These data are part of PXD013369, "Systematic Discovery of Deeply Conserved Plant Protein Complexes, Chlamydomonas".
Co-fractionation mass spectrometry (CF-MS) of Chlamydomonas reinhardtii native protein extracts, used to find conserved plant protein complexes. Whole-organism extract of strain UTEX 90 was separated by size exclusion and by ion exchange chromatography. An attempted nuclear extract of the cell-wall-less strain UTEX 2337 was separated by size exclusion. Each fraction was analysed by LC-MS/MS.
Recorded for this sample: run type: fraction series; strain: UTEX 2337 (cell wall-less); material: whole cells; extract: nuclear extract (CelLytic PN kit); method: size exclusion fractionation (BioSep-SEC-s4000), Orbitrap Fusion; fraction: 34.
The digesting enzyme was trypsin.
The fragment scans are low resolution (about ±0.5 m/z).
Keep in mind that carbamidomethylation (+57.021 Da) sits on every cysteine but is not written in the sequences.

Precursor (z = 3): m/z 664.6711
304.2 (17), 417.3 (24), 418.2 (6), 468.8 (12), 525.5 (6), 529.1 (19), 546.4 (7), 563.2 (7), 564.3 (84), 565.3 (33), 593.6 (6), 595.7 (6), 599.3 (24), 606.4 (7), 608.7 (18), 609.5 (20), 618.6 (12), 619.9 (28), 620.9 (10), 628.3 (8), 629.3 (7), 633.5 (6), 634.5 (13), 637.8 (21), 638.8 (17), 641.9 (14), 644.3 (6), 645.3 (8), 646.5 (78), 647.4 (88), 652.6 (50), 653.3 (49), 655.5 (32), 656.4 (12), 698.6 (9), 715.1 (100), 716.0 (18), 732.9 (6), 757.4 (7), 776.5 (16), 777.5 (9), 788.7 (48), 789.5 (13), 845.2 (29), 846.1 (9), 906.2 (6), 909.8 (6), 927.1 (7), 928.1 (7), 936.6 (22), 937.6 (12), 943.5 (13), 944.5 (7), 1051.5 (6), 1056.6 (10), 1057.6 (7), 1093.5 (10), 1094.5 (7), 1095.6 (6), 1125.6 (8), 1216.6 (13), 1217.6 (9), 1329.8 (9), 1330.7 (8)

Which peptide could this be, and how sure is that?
{"TEGQIVEDALCLVFLER": 0.99}

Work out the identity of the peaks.
304.2 = y2, 417.3 = y3, 418.2 = y3 iso1, 468.8 = y7^2+, 525.5 = y8^2+, 529.1 = b10^2+, 546.4 = y4-H2O, 564.3 = y4, 565.3 = y4 iso1, 608.7 = b11^2+, 618.6 = y10^2+, 628.3 = b6, 715.1 = b13^2+, 757.4 = b7, 776.5 = y6, 777.5 = y6 iso1, 788.7 = b14^2+, 845.2 = b15^2+, 909.8 = b16^2+, 936.6 = y7, 937.6 = y7 iso1, 943.5 = b9, 944.5 = b9 iso1, 1056.6 = b10, 1057.6 = b10 iso1, 1216.6 = b11, 1217.6 = b11 iso1, 1329.8 = b12, 1330.7 = b12 iso1

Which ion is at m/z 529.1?
The signal at m/z 529.1 corresponds to b10^2+, namely the first 10 residues (TEGQIVEDAL), charge 2+.

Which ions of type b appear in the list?
b6, b7, b9, b10, b11, b12, b13, b14, b15 and b16.

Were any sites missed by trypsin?
None.

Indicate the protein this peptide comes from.
Uncharacterized protein (CHLRE_07g345500v5, A0A2K3DKY9), residues 190 to 206.